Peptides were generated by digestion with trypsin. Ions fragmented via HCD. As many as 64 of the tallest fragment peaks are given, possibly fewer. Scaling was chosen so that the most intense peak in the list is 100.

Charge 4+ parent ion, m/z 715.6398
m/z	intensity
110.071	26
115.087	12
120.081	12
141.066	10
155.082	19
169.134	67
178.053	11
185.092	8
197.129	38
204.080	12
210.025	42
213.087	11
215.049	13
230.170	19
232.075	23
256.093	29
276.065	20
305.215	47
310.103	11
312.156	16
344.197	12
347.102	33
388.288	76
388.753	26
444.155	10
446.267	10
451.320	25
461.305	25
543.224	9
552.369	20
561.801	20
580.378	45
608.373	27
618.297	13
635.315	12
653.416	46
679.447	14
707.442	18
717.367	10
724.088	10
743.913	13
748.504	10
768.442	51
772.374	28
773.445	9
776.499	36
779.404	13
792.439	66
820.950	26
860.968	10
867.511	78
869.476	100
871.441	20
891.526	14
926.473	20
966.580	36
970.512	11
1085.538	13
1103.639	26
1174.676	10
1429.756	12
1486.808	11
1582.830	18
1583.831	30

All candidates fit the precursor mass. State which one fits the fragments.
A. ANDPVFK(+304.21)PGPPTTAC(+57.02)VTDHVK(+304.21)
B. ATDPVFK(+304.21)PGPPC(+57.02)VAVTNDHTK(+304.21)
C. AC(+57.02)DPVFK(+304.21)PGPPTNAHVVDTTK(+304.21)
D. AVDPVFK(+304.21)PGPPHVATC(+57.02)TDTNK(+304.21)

Answer: C
Matched fragment ions of the b and y series: 1 for A, 2 for B, 19 for C and 1 for D.

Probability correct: 99%
Peak annotations:
mz,ion
110.071,immonium H
120.081,immonium F
155.082,internal PG
169.134,internal PV-CO
185.092,internal DP-CO
197.129,internal PV
204.080,a2+
213.087,internal DP
232.075,b2+
276.065,internal C(+57.02)D
305.215,tag ion
312.156,internal DPV
344.197,internal PVF
347.102,b3+
444.155,b4+
451.320,y1+
543.224,b5+
552.369,y2+
561.801,b7++
580.378,internal FK(+304.21)
618.297,internal PPTNAH
653.416,y3+
679.447,internal VFK(+304.21)
724.088,y15+++
743.913,y11++
768.442,y4+
776.499,internal PVFK(+304.21)
792.439,y12++
820.950,y13++
860.968,y14-NH3++
867.511,y5+
869.476,y14++
966.580,y6+
1103.639,y7+
1174.676,y8+
1486.808,y11+